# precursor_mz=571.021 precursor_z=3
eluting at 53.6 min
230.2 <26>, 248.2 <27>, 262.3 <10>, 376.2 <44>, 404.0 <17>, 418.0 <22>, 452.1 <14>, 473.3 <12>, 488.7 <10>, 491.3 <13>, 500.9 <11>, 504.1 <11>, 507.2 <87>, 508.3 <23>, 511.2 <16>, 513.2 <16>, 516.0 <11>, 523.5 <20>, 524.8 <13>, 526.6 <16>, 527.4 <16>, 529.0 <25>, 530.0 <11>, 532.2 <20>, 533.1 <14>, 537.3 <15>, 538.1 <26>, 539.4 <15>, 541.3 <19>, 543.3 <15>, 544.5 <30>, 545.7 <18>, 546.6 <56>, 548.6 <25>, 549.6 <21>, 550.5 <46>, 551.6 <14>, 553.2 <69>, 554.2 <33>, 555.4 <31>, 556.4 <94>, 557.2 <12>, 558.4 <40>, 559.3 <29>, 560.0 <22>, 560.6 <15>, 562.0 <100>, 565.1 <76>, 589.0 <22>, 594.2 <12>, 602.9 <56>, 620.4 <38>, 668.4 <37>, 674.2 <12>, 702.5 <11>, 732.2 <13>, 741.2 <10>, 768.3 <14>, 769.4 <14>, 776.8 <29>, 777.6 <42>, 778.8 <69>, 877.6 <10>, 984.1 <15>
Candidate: (tmt)-RHTPLSK(ac)LMK(tmt) 95%
Modifications: a TMT 6/10/11-plex tag on the N-terminus, acetylation on K7 and a TMT 6/10/11-plex tag on K10
Molecular formula: C71[13C]8H137N19[15N]2O18S
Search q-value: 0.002
Fragment annotation:
* 262.3 = b2 2+
* 376.2 = y1
* 418.0 = b5 2+
* 507.2 = y2
* 508.3 = y2 isotope
* 523.5 = b2
* 544.5 = y7 2+
* 546.6 = b7 2+
* 565.1 = prec-H2O 3+
* 602.9 = b8 2+
* 620.4 = y3
* 668.4 = b9 2+
* 877.6 = y5

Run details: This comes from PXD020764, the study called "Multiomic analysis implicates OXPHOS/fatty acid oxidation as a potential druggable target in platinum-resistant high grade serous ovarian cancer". The sample under study is from Homo sapiens. Recorded for this sample: material: cells; health: high grade serous ovarian cancer; extract: acetyl-lysine peptide enrichment (acetylome); multiplexed conditions: cell line pairs (platinum-sensitive and resistant), carboplatin 8 h, 24 h or vehicle, plus bridge channel. Enzymatic digestion was performed using trypsin. The measurements used Orbitrap Fusion as the mass spectrometer and CID for fragmentation. MS2 resolution: low (0.5 m/z tolerance).